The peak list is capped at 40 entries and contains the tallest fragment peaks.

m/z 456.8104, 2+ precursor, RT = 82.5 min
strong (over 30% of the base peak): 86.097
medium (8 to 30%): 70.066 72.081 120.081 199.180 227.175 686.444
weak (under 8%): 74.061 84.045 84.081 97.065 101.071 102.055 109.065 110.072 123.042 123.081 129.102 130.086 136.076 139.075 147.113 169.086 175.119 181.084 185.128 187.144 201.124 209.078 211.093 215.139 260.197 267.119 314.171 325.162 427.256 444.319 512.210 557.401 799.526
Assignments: 147.113 is y1+ +K | 260.197 is y2+ +L | 444.319 is y4+ +AL | 557.401 is y5+ +L | 686.444 is y6+ +E | 799.526 is y7+ +L | 227.175 is b2+ +LL | 129.102 is y1-H2O+ | 130.086 is y1-NH3+ | 199.180 is a2+ | 185.128 is int LA | 314.171 is int ELA | 427.256 is int LELA | 84.045 is imm. E-H2O | 84.081 is imm. K-NH3 | 86.097 is imm. L/I | 102.055 is imm. E
Plausible peptides:
  LLELALLK - almost certain
Elemental formula: C44H81N9O11; Calculated mass: 911.6056 Da; Intensity explained: 62%; Backbone bonds with an ion: 6 of 7; From protein: Importin-like protein (GL50803_0093278, A8BGY2); Residues: 397-404; Neutral mass: 911.606 Da; Residues the ladder does not order: A5-L6

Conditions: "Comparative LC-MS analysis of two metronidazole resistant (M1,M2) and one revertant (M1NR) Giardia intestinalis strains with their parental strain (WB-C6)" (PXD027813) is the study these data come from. The sample derives from Giardia lamblia ATCC 50803. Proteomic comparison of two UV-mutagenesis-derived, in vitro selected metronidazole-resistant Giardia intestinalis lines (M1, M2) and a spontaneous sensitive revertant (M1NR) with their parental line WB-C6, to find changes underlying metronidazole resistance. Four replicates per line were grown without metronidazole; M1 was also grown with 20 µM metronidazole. Conditions of this sample: material: trophozoite cells; medium: TYI-S-33; strain: WB-C6; genotype: parental, metronidazole sensitive. Digestion: trypsin. Fragment spectra were generated by HCD and measured on Q Exactive Plus.